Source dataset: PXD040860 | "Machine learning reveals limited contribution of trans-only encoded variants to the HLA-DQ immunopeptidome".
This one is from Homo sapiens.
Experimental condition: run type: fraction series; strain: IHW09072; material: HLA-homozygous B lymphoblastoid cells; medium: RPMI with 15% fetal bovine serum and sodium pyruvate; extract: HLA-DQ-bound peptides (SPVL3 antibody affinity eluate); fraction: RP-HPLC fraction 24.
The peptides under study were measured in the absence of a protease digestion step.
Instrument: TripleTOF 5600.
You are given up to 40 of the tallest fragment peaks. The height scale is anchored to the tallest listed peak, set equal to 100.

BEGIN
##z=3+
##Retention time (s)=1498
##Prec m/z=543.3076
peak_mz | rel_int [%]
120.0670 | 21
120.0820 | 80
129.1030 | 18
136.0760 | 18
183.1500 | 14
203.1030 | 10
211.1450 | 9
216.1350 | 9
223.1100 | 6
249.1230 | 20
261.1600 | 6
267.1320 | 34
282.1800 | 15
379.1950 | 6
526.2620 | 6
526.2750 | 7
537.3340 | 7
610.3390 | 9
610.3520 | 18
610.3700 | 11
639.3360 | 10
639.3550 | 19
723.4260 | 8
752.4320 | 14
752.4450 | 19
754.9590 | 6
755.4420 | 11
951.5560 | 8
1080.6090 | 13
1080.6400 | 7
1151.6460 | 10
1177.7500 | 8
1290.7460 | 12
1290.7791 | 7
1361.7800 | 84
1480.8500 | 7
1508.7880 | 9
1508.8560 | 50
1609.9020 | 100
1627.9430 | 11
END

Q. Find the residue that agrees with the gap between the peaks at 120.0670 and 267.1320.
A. They sit 147.0650 apart, and that matches phenylalanine (F) (residue mass 147.0684).

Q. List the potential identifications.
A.
1. YSKFLLKAEPLAFT: near certain, 99%

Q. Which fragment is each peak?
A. 120.0670 y1 | 267.1320 y2 | 379.1950 b3 | 526.2620 b4 | 639.3550 b5 | 752.4320 b6 | 951.5560 b8 | 1080.6090 b9 | 1290.7460 b11 | 1361.7800 b12 | 1508.8560 b13 | 249.1230 y2-H2O | 223.1100 a2 | 1480.8500 a13 | 183.1500 int PL-CO | 211.1450 int PL | 216.1350 int SK | 261.1600 int FL | 282.1800 int PLA | 120.0820 F immonium | 136.0760 Y immonium